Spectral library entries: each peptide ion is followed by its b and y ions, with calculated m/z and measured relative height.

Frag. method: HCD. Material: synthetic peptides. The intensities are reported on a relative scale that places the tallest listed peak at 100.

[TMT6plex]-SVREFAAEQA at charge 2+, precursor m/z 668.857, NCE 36
218.114	12	y2
317.202	8	b1
424.745	6	b5²⁺
460.264	18	b6²⁺
495.782	29	b7²⁺
560.303	100	b8²⁺
572.372	3	b3
624.333	64	b9²⁺
701.414	3	b4
848.483	4	b5
919.520	8	b6
990.557	10	b7
1020.511	5	y9
1119.600	25	b8

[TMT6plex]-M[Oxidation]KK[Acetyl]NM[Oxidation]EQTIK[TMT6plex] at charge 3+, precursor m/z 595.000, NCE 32
245.184	2	y2²⁺
338.207	24	b3²⁺
376.276	89	y1
395.228	21	b4²⁺
468.746	33	b5²⁺
489.360	64	y2
497.776	3	y6²⁺
505.301	21	b2
533.267	20	b6²⁺
590.407	100	y3
597.296	10	b7²⁺
647.820	5	b8²⁺
675.406	12	b3
718.466	35	y4
789.449	11	b4
847.509	21	y5
936.484	3	b5
994.544	2	y6
1065.527	3	b6
1108.587	2	y7

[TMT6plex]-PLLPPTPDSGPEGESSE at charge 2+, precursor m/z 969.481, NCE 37
148.060	4	y1
235.092	5	y2
322.124	2	y3
327.223	1	b1
440.307	55	b2
553.391	100	b3
650.444	4	b4
734.284	4	y7
791.305	2	y8
848.544	12	b6
1060.624	2	b8
1090.417	4	y11
1147.656	1	b9
1204.677	3	b10
1385.570	5	y14

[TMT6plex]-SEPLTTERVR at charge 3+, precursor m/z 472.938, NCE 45
175.119	61	y1
215.648	5	y3²⁺
274.187	10	y2
280.169	2	y4²⁺
317.202	25	b1
330.693	1	y5²⁺
381.217	2	y6²⁺
430.288	3	y3
437.759	2	y7²⁺
446.245	100	b2
486.285	10	y8²⁺
543.298	18	b3
559.331	3	y4
572.314	1	b8²⁺
656.382	8	b4
660.379	3	y5
757.429	1	b5
761.426	5	y6
858.477	3	b6
874.510	2	y7
971.563	2	y8